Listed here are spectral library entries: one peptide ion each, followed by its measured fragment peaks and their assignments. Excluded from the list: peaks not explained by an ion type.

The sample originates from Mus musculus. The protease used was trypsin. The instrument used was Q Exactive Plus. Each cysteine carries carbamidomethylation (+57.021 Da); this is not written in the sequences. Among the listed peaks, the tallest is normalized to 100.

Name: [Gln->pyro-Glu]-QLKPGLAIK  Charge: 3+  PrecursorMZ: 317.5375
picco 70.066: 43 (imm P)
picco 84.045: 5 (a1)
picco 84.081: 61 (imm K-NH3)
picco 86.097: 100 (imm L/I)
picco 129.102: 51 (y1-H2O)
picco 130.086: 34 (y1-NH3)
picco 147.112: 41 (y1)
picco 197.128: 5 (a2)
picco 242.150: 4 (internal GLA)
picco 260.196: 17 (y2)
picco 331.233: 15 (y3)
picco 339.202: 11 (internal PGLA)
picco 507.292: 20 (b5)
Confidence in the match: highly likely, 90%

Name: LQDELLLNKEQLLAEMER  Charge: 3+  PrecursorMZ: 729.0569
picco 175.119: 96 (y1)
picco 199.181: 31 (internal LL-CO)
picco 215.139: 19 (internal EL-CO)
picco 217.081: 16 (internal DE-CO)
picco 225.123: 41 (b2-NH3)
picco 227.175: 17 (internal LL)
picco 242.150: 78 (b2)
picco 243.132: 23 (internal EL)
picco 244.092: 29 (internal QD)
picco 245.077: 36 (internal DE)
picco 358.162: 41 (internal DEL)
picco 471.245: 18 (internal DELL)
picco 564.249: 19 (y4)
picco 635.281: 93 (y5)
picco 748.367: 100 (y6)
picco 861.452: 35 (y7)
picco 972.498: 42 (y16++)
picco 989.510: 42 (y8)
picco 1118.556: 55 (y9)
picco 1360.682: 18 (y11)
picco 1473.766: 28 (y12)
Confidence in the match: almost certain, 99%